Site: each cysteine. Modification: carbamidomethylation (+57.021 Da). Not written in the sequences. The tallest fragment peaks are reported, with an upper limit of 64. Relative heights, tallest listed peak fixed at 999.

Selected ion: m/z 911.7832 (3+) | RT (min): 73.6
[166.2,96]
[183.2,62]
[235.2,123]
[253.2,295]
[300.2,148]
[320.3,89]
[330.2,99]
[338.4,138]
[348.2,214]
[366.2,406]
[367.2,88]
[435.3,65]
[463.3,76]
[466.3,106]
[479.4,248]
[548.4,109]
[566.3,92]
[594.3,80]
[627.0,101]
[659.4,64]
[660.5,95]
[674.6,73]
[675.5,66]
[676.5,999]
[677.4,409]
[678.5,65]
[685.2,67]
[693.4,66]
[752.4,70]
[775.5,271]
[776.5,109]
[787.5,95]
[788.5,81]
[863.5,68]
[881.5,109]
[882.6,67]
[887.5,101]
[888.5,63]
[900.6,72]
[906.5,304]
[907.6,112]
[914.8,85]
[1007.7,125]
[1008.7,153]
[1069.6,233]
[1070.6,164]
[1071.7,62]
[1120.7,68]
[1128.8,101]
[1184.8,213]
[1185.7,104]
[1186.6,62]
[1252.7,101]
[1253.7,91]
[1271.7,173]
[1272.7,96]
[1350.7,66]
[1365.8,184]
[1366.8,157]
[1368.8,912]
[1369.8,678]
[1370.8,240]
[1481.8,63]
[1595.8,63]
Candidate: [Formyl]-HSLLSGEEKENLPSDYMVPIFSGR, probability 85%; something else, probability 15%
PTMs: formylation on the N-terminus
Formula: C120H185N31O40S
Precursor error: +5.9 ppm
Bonds covered: 16 of 23
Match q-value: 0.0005
Protein match: Myomesin-1 (MYOM1, P52179)
Position in protein: 121-144
Protein's organism: Homo sapiens
Observed mass: 2732.328 Da
Order not fixed by the main ion series: G6-E7, K9-E10, S14-D15, P19-I20, F21-R24
Interpreted peaks: 676.5 y6 | 1368.8 y12 | 1369.8 y12 13C | 677.4 y6 13C | 366.2 b3 | 906.5 y8 | 253.2 b2 | 775.5 y7 | 479.4 b4 | 1069.6 y9 | 348.2 b3-H2O | 1184.8 y21²⁺ or y10 | 1365.8 b12 | 1271.7 y11 | 1070.6 y9 13C | 1366.8 b12 13C | 235.2 b2-H2O | 907.6 y8 13C | 881.5 b8 | 776.5 y7 13C | 548.4 b5-H2O | 466.3 y4 | 627.0 b11²⁺ | 1252.7 b11 | 166.2 b1 | 1272.7 y11 13C | 566.3 b5 | 367.2 b3 13C | 914.8 b16²⁺ | 674.6 b12-H2O²⁺ | 752.4 b7 | 1120.7 b10-H2O | 685.2 y12²⁺ | 882.6 b8 13C | 1350.7 y12-H2O | 659.4 y6-NH3 | 1595.8 y14 | 1481.8 y13

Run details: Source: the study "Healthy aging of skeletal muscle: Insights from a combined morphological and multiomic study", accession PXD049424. The sample originates from Homo sapiens. The protease used was trypsin. For these measurements the instrument was Orbitrap Fusion Lumos and fragmentation was done by HCD. MS2 resolution: low (0.5 m/z tolerance).